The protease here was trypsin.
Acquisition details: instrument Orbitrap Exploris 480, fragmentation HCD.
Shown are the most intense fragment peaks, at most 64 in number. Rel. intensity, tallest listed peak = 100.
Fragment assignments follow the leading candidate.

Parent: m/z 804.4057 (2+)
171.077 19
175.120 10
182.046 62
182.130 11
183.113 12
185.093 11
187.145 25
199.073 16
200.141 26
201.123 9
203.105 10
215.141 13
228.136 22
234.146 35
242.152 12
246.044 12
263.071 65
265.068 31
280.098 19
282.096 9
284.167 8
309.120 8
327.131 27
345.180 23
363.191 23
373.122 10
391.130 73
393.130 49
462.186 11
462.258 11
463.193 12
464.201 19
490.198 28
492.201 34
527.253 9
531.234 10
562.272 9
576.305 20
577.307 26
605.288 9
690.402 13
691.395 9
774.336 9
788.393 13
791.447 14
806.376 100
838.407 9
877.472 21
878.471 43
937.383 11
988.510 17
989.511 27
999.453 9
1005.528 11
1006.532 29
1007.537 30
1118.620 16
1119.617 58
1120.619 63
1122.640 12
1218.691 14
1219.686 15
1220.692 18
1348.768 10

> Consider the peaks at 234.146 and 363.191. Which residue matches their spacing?
The two peaks differ by 129.045; this matches glutamate (E), residue mass 129.043.

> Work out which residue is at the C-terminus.
K, lysine.

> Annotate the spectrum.
* 199.073 = b2-CH4SO
* 234.146 = y2
* 263.071 = b2
* 327.131 = b3-CH4SO
* 345.180 = y3-H2O
* 363.191 = y3
* 373.122 = b3-H2O
* 391.130 = b3
* 462.258 = y4
* 490.198 = b4
* 576.305 = y5
* 877.472 = y8
* 988.510 = y9-NH3
* 1005.528 = y9
* 1118.620 = y10

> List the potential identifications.
DM(ox)QVLQSTLNVESK, 0.99

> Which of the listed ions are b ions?
b2, b3 and b4.

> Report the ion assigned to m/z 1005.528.
The peak at m/z 1005.528 is y9: the last 9 residues (QSTLNVESK), charge 1+.